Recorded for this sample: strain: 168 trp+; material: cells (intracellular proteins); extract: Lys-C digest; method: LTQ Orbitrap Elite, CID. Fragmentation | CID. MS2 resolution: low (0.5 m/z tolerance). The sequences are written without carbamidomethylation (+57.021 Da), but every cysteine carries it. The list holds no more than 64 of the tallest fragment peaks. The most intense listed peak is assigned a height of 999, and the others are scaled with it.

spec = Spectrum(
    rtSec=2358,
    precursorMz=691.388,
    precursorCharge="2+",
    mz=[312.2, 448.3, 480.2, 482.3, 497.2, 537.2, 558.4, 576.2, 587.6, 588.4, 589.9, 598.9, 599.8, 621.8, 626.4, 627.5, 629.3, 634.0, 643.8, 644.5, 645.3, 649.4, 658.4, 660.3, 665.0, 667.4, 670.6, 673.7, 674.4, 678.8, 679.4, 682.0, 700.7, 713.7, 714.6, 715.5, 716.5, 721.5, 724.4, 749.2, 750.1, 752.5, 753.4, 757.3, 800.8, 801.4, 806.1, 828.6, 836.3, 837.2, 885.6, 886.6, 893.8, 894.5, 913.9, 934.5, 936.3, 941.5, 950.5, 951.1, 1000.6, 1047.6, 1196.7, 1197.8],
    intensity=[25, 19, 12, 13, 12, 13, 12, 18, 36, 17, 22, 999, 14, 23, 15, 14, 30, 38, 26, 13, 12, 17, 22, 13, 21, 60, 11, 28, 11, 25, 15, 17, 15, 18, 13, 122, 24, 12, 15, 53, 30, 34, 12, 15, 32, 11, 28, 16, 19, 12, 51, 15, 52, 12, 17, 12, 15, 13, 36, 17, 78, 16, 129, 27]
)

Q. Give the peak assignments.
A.
* 658.4 = y(6)
* 715.5 = y(7)
* 885.6 = y(9)
* 1000.6 = y(10)
* 1196.7 = y(12)
* 598.9 = y(12)^2
* 667.4 = b(7)
* 589.9 = y(12)-18^2
* 716.5 = y(7) 13C
* 886.6 = y(9) 13C
* 1197.8 = y(12) 13C

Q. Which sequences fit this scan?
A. {"GQPVDGLGPILTSK": "99%"}

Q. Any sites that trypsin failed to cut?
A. No site was missed.